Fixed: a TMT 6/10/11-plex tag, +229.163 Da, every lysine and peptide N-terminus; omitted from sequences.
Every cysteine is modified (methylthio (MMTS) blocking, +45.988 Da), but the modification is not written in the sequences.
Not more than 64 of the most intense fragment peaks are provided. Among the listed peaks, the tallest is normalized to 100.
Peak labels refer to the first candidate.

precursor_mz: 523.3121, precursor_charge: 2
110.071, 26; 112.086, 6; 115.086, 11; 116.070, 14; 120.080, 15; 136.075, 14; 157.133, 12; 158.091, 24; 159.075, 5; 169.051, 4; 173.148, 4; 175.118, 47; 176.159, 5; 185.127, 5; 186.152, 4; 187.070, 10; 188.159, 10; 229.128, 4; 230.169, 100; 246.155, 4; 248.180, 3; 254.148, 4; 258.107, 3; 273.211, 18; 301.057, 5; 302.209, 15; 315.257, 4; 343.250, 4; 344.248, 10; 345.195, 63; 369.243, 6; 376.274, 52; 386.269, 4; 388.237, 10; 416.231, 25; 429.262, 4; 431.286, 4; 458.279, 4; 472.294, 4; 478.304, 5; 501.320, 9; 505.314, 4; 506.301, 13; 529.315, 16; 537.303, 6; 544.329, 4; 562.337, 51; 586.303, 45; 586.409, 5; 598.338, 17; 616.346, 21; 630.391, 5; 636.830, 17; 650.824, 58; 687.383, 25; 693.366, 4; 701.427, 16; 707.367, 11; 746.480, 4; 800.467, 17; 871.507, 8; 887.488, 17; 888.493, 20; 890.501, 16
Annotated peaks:
112.09	immonium R-NH3
158.09	y1-NH3
175.12	y1
229.13	y2-NH3
230.17	intact tag
246.16	y2
345.20	b1
388.24	a2
416.23	b2
501.32	a3
529.32	b3
598.34	b4-H2O
616.35	b4
630.39	y6
687.38	b5
701.43	y7
800.47	b6
871.51	b7
Best hit: DALSALAR
ID confidence: confident
Molecular formula: C42[13C]4H81N12[15N]O14
Monoisotopic mass: 1044.6130 Da
Error: -3.2 ppm
Matched intensity: 43%
Residues the ladder does not order: none

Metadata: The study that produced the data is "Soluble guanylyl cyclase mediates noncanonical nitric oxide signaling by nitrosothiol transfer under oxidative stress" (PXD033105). The study's record names Mus musculus and Rattus norvegicus. Peptides were produced with trypsin as the protease. The mass spectrometer used for acquisition was Q Exactive HF.